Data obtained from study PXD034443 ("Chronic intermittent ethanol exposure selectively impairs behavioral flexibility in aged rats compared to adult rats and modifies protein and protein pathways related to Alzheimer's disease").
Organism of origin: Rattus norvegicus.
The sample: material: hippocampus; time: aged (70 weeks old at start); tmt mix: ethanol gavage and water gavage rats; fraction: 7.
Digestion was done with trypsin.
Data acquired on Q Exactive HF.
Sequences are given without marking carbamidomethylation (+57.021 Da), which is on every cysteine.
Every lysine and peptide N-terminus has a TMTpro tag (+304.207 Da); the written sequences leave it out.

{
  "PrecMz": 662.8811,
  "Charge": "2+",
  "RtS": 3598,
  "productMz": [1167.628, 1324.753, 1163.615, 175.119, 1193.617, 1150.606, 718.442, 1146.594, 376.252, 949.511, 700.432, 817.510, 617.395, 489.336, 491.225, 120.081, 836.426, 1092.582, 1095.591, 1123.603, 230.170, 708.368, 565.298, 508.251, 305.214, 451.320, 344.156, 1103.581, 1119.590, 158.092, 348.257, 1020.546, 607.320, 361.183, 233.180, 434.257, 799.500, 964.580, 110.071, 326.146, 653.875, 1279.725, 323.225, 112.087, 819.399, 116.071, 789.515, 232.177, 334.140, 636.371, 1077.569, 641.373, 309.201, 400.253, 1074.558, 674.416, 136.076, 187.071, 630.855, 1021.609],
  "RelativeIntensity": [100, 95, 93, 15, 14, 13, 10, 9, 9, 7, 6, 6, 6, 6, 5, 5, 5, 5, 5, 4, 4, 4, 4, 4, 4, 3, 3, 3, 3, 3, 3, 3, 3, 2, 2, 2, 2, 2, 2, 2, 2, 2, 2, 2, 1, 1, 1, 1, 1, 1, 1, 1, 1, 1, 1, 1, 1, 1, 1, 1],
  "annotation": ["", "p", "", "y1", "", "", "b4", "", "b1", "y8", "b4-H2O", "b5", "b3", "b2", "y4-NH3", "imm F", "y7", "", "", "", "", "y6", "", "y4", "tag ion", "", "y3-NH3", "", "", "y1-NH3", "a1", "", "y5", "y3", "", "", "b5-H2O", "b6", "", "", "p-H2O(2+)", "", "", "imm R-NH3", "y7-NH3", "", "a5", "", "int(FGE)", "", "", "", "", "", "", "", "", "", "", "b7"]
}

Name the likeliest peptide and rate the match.
AIQTVFGER
How sure: 0.99
Alternative assignments: n/a